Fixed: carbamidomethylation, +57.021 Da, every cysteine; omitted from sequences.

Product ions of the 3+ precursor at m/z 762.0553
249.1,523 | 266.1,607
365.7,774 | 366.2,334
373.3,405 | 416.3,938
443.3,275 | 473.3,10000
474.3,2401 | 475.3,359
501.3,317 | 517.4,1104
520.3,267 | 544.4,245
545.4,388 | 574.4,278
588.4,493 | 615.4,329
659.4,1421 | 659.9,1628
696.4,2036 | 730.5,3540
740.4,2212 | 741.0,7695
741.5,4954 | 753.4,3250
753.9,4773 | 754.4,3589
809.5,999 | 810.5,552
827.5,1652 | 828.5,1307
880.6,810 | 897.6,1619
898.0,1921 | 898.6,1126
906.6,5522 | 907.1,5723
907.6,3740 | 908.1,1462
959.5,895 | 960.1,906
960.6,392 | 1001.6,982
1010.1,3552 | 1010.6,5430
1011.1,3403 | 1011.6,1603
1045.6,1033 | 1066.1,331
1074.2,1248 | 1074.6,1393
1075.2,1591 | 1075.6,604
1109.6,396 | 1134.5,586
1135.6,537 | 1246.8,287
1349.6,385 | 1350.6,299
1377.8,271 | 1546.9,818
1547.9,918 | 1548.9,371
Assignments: 473.3: y4; 588.4: y5 +D; 443.3: y8++ +SPI; 659.4: y11++ +YRL; 959.5: y16++; 1010.1: y17++ +T; 1074.2: y18++ +Q; 266.1: b2 +HQ; 906.6: b15++; 249.1: b2-NH3; 897.6: b15-H2O++; 696.4: a6; 474.3: y4 iso1
Sequence: HQTMLINEYRLSPIDPNSR - 0.98
Molecular formula: C98H158N30O31S | Theoretical neutral mass: 2283.1430 Da | Precursor error: +0.5 ppm | Observed mass: 2283.144 Da | Residues whose order the peaks leave open: M4-E8, Y9-L11, S12-I14, P16-R19

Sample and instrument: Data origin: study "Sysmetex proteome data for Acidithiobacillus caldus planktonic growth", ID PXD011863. organism=Acidithiobacillus caldus. Sample conditions: material: planktonic cells. Enzyme: trypsin. The peptides were measured on LTQ Orbitrap Elite. Fragment m/z values are accurate only to about 0.5.